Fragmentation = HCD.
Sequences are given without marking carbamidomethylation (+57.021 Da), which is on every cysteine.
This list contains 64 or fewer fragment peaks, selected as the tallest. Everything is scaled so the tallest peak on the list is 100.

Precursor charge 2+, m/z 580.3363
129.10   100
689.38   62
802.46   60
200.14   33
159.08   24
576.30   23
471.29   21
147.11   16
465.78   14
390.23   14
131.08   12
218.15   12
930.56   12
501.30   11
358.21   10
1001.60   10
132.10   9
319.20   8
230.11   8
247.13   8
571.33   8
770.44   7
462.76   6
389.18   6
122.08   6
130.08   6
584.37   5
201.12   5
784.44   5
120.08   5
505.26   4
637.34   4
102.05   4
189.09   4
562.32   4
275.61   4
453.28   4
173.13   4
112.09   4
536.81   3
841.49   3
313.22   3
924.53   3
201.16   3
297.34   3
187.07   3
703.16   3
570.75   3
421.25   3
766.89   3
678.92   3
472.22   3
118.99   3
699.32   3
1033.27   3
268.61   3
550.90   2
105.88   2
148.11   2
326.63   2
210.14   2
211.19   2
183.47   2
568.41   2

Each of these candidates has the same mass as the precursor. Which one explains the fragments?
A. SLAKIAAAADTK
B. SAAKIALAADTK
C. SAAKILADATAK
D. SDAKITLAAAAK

C fits best. For the b and y ions, the match counts are 5 for A, 12 for B, 18 for C and 2 for D.

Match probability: 0.99
Peak annotations:
129.10 → y1-18
130.08 → y1-17
131.08 → a2
147.11 → y1
159.08 → b2
187.07 → internal AD
200.14 → y2-18
201.12 → y2-17
218.15 → y2
230.11 → b3
313.22 → internal AKI
319.20 → y3
358.21 → b4
390.23 → y4
453.28 → b5-18
462.76 → b10-18(2+)
465.78 → y9(2+)
471.29 → b5
501.30 → y10(2+)
505.26 → y5
571.33 → parent-18(2+)
576.30 → y6
584.37 → b6
689.38 → y7
770.44 → b8
802.46 → y8
930.56 → y9
1001.60 → y10